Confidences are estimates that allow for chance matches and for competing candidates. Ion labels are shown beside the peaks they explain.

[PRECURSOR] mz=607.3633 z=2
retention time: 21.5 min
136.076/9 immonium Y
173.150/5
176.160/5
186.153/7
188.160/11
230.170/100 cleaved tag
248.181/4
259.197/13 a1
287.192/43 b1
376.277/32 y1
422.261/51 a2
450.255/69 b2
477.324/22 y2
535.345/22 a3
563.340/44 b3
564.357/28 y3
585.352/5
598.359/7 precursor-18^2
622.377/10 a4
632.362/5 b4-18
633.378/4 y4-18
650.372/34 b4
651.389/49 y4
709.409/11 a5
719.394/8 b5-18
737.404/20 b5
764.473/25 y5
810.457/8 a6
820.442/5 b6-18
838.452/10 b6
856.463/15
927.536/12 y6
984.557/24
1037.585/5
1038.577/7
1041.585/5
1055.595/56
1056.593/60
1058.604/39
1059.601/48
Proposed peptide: [TMT6plex]-GYLSSTK[TMT6plex] 0.99
Formula: C49[13C]8H94N10[15N]2O16
Mass error: +0.1 ppm
Matched intensity: 68%
Bonds covered: 6 of 6
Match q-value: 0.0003
Protein's organism: Rattus norvegicus
Precursor neutral mass: 1212.712 Da
Order not shown by the fragments: none

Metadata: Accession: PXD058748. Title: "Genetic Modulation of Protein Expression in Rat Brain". The analysed material came from Rattus norvegicus. Proteolysis: trypsin. How were the spectra acquired? On Orbitrap Fusion, using HCD.